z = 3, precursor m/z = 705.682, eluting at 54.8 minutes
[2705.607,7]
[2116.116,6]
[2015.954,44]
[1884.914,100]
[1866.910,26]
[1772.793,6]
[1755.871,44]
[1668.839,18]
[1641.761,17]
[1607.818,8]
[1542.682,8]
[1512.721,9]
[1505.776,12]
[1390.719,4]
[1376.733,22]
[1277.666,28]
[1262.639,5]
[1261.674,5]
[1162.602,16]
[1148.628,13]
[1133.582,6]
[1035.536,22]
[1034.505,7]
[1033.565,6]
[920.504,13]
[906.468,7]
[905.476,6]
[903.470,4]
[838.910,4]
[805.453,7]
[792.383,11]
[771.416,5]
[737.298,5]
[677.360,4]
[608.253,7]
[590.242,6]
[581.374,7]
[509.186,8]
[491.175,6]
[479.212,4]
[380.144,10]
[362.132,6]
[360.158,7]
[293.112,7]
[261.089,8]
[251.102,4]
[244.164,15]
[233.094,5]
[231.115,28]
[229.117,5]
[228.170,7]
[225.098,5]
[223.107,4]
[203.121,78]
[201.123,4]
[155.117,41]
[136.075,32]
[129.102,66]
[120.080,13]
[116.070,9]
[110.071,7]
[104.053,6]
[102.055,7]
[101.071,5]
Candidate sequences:
- VMESYEVEIDGKTYQVKP	99%
Molecular formula: C94H147N21O32S; Theoretical neutral mass: 2114.0242 Da; Matched intensity: 64%; Cleavages seen: 12 of 17; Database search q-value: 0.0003; Observed mass: 2114.024 Da; Stretches of unproven order: D10-Q15
Annotated peaks:
101.07,immonium Q
102.06,immonium E
104.05,immonium M
116.07,y1
136.08,immonium Y
201.12,int(EV-CO)
203.12,a2
223.11,int(SY-CO)
228.17,int(VK)
229.12,int(EV)
231.12,b2
233.09,int(ME-CO)
244.16,y2
251.10,int(SY)
261.09,int(ME)
293.11,int(YE)
360.16,b3
362.13,int(ESY-H2O)
380.14,int(ESY)
479.21,int(SYEV)
509.19,int(ESYE)
1035.54,y9
1148.63,y10
1277.67,y11
1376.73,y12
1505.78,y13
1668.84,y14
1755.87,y15
1772.79,b15
1866.91,y16-H2O
1884.91,y16
2015.95,y17

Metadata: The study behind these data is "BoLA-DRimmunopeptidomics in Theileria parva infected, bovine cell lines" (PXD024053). organism=Bos taurus. Which protease was used? None; the peptides were measured undigested.